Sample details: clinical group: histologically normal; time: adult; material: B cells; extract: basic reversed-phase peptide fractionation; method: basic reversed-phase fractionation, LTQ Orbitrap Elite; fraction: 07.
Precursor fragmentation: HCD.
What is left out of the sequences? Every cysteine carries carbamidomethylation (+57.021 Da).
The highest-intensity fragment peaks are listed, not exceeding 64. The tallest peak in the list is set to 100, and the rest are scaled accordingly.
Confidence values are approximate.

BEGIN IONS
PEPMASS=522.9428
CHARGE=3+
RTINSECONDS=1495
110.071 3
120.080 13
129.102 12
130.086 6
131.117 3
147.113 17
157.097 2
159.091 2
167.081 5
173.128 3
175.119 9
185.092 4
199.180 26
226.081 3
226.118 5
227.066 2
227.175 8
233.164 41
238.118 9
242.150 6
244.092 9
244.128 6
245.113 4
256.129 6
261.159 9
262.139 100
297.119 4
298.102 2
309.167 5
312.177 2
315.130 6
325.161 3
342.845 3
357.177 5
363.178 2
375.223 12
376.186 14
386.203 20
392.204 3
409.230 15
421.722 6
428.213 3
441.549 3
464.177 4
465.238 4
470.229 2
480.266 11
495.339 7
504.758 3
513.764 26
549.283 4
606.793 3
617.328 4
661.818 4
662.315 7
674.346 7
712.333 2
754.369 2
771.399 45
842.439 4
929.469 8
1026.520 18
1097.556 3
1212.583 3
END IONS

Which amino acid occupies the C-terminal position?
Arginine, written R.

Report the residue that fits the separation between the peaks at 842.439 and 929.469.
The peaks are 87.030 apart, matching serine (S) with residue mass 87.032.

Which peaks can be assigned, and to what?
y1 (175.119), y2 (312.177), y3 (409.230), y4 (480.266), y5 (617.328), y5++ (309.167), y6 (674.346), y7 (771.399), y7++ (386.203), y8 (842.439), y8++ (421.722), y9 (929.469), y9++ (465.238), y10 (1026.520), y10++ (513.764), y11 (1097.556), y11++ (549.283), y12 (1212.583), y12++ (606.793), b2 (227.175), y3-NH3 (392.204), y7-NH3 (754.369), y10-H2O++ (504.758), y13-H2O++ (661.818), y13-NH3++ (662.315), a2 (199.180), internal PS-CO (157.097), internal PS-H2O (167.081), internal PS (185.092), internal APG (226.118), internal APS-H2O (238.118), internal LQ (242.150), internal QD (244.092), internal APS (256.129), internal QDA (315.130), internal LQD (357.177), internal APGH (363.178), internal LQDA (428.213), H immonium (110.071)

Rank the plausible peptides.
ILQDAPSAPGHAPHR
Confidence: 0.99
Runners-up: none found

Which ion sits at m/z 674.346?
m/z 674.346 is identified as y6, representing the last 6 residues (GHAPHR), charge 1+.